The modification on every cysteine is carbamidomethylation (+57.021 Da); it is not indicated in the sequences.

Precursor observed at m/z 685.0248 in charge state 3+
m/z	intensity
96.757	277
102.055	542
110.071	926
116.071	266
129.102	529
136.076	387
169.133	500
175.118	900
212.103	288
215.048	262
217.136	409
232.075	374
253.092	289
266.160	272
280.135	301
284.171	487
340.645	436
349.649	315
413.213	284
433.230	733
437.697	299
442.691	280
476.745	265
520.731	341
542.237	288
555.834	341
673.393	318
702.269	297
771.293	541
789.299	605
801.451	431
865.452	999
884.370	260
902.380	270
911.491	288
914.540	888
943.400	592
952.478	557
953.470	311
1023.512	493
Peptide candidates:
1) ACTQRPNDPVLQQELKR | 90%
Modifications: only the fixed ones | Molecular formula: C85H145N29O28S | Calculated monoisotopic mass: 2052.0535 Da | Mass error: -0.4 ppm | Bond coverage: 7 of 16 | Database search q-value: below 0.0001 | Protein: FERM domain-containing protein (TRIADDRAFT_19795, B3RHY4) | Stretches of unproven order: A1-C2, T3-D8, Q13-K16
Explained peaks:
102.055: immonium E
175.118: y1
232.075: b2
520.731: b9^2
555.834: y9^2
673.393: y5
801.451: y6
911.491: y15^2
914.540: y7
943.400: b8
Another precursor seems to contribute: HSLM[+15.9949]GCSIEASPNQIEHK (3+), giving y2 284.171, y3 413.213, b5 542.237, b6 702.269, b7 789.299, y7 865.452, b8 902.380, y8 952.478, y9 1023.512

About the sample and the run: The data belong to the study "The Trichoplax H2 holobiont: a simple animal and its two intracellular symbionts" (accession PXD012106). The sample analysed here came from Trichoplax sp. H2. Sample conditions: material: whole animals. Protein digestion was performed with trypsin. For these measurements the instrument was Q Exactive and fragmentation was done by HCD.